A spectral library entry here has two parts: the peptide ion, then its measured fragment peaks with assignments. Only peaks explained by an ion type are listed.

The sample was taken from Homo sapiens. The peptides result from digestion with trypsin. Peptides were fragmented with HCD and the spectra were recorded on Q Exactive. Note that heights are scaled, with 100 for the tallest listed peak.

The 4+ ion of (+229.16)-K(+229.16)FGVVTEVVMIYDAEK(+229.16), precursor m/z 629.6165
120.081/1 [immonium F]
136.076/15 [immonium Y]
217.137/3 [internal-MI-CO]
230.170/12 [cleaved tag]
231.098/1 [internal-TE]
245.132/1 [internal-MI]
251.103/2 [internal-YD-CO]
279.098/4 [internal-YD]
330.167/1 [internal-VTE]
350.134/1 [internal-YDA]
376.276/24 [y1]
396.262/2 [b3^2]
445.797/10 [b4^2]
487.307/2 [y2-H2O]
495.331/11 [b5^2]
505.319/17 [y2]
536.849/7 [b6-H2O^2]
545.855/16 [b6^2]
576.356/21 [y3]
601.372/11 [b7-H2O^2]
610.376/100 [b7^2]
659.911/70 [b8^2]
673.373/1 [y4-H2O]
691.383/20 [y4]
709.445/33 [b9^2]
774.965/4 [b10^2]
836.441/2 [y5-H2O]
854.447/14 [y5]
890.586/2 [b4]
967.530/2 [y6]
989.659/1 [b5]
1219.745/4 [b7]
1318.818/2 [b8]
1417.880/1 [b9]
Match confidence: almost certain, 99%